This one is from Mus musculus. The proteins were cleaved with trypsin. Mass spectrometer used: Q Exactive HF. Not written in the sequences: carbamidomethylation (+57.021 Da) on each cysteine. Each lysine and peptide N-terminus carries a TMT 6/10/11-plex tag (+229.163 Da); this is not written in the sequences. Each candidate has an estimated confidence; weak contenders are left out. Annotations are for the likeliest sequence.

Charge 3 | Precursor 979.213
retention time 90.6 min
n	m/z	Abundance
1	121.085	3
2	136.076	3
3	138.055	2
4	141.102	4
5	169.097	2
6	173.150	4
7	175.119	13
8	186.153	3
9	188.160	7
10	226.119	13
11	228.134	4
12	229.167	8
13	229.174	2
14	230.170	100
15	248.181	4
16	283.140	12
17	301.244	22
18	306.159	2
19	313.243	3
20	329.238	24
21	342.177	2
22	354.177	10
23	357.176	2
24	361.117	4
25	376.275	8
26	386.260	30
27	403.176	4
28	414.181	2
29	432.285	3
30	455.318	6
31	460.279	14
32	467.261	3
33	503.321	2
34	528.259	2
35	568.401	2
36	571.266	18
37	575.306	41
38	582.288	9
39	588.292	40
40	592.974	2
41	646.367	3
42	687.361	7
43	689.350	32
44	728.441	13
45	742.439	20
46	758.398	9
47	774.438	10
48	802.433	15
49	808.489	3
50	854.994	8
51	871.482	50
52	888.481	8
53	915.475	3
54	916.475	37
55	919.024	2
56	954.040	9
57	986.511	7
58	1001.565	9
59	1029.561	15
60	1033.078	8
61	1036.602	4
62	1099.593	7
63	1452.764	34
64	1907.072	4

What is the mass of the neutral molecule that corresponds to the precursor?
2934.617 Da, the result of (m/z minus 1.00728) times 3.

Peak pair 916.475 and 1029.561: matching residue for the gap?
They sit 113.086 apart, and that matches leucine or isoleucine (L/I) (residue mass 113.084).

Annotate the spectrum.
[(175.12, "y_1"), (306.16, "y_2"), (588.29, "y_5"), (687.36, "y_6"), (758.40, "y_7"), (871.48, "y_8"), (986.51, "y_9"), (1099.59, "y_10"), (1452.76, "y_13"), (1907.07, "y_15"), (954.04, "y_15(2+)"), (329.24, "b_1"), (460.28, "b_2"), (575.31, "b_3"), (689.35, "b_4"), (802.43, "b_5"), (916.48, "b_6"), (1029.56, "b_7"), (742.44, "b_9(2+)"), (854.99, "b_11(2+)"), (919.02, "b_12(2+)"), (1033.08, "b_14(2+)"), (403.18, "y_3-NH3"), (571.27, "y_5-NH3"), (301.24, "a_1"), (432.29, "a_2"), (774.44, "a_5"), (888.48, "a_6"), (1001.57, "a_7"), (141.10, "internal PA-CO"), (169.10, "internal PA"), (226.12, "internal PQ"), (228.13, "internal NL"), (283.14, "internal PAN"), (342.18, "internal NLN"), (354.18, "internal PQQ"), (357.18, "internal QID"), (361.12, "internal MDN"), (414.18, "internal PANM"), (455.32, "internal PK"), (467.26, "internal PQQI"), (568.40, "internal LPK"), (582.29, "internal PQQID"), (808.49, "internal PKPQQ"), (230.17, "whole tag")]

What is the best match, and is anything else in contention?
#1 VMDNLNLPKPQQIDIAVPANMR (confidence 99%)

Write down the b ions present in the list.
b1, b2, b3, b4, b5, b6, b7, b9, b11, b12 and b14.

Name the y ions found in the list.
y1, y2, y5, y6, y7, y8, y9, y10, y13 and y15.

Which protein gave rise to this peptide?
Persulfide dioxygenase ETHE1, mitochondrial (Ethe1, Q9DCM0), residues 225 to 246.

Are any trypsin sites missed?
No missed sites.